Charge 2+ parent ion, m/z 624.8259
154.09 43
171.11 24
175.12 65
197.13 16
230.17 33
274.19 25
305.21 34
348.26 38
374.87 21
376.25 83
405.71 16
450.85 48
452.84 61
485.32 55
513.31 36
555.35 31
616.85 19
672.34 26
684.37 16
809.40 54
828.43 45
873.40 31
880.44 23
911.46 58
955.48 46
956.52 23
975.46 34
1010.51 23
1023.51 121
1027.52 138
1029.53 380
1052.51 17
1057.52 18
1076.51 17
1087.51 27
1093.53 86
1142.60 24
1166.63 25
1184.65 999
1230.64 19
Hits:
1) (+304.21)-AHGNSGM(+15.99)VR (secure)
Chemical formula: C44[13C]7H86N16[15N]2O16S
Calculated monoisotopic mass: 1247.6365 Da
Intensity explained: 21%
Backbone bonds with an ion: 6 of 8
Organism: Mus musculus
Labelled peaks:
y1	175.12
y2	274.19
whole tag	305.21
a1	348.26
b1	376.25
b6-18(2+)	405.71
a2	485.32
b2	513.31
y7-64	672.34
b4	684.37
y8-64	809.40
b6	828.43
y8	873.40
b7-64	911.46
b7	975.46

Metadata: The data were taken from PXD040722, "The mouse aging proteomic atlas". Origin (species): Mus musculus. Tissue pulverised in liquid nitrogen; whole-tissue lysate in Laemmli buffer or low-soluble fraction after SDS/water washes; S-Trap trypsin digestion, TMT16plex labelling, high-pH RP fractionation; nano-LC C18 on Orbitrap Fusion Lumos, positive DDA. Sample details: strain: C57BL/6J; genotype: wild type; mixed in run: ages 6, 15, 24 and 30 months. The peptides come from proteins digested with trypsin. The mass spectrometer was Orbitrap Fusion Lumos.